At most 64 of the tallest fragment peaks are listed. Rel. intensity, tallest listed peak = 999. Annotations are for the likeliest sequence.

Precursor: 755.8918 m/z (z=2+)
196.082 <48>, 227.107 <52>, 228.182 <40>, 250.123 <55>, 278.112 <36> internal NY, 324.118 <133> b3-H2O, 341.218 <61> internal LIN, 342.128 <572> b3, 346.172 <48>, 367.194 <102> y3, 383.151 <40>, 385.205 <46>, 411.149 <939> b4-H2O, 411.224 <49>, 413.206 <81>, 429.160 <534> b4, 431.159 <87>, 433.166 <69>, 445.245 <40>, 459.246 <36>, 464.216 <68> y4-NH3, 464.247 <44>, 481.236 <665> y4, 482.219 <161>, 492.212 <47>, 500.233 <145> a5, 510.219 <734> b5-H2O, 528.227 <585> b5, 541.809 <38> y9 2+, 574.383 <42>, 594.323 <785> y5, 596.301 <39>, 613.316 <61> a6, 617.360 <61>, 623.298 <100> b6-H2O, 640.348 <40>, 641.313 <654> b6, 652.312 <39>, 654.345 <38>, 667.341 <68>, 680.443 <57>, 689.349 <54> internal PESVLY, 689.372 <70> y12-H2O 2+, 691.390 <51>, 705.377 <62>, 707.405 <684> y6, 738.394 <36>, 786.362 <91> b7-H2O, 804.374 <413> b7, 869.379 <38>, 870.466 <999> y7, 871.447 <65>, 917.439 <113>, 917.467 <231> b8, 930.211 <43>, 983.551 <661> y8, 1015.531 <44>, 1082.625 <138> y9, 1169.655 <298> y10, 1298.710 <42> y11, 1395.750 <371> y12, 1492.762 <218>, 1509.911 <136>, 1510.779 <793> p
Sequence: DPESVLYLINYGK
ID confidence: 99%
Competing matches: none in contention
Molecular formula: C70H107N15O22; Calculated monoisotopic mass: 1509.7715 Da; Share of listed intensity explained: 84%; Cleavages seen: 10 of 12; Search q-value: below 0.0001; Taxon: Akkermansia muciniphila; Observed mass: 1509.769 Da; Residues the ladder does not order: Y11-K13

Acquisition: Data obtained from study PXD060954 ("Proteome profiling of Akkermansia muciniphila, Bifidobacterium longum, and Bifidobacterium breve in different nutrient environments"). This one is from Akkermansia muciniphila ATCC BAA-835. Conditions of this sample: strain: ATCC BAA-835; treatment: monoculture; medium: BHI base medium; material: cell pellet; time: 24 h. Cleaved with trypsin. Analysis was carried out on timsTOF Pro.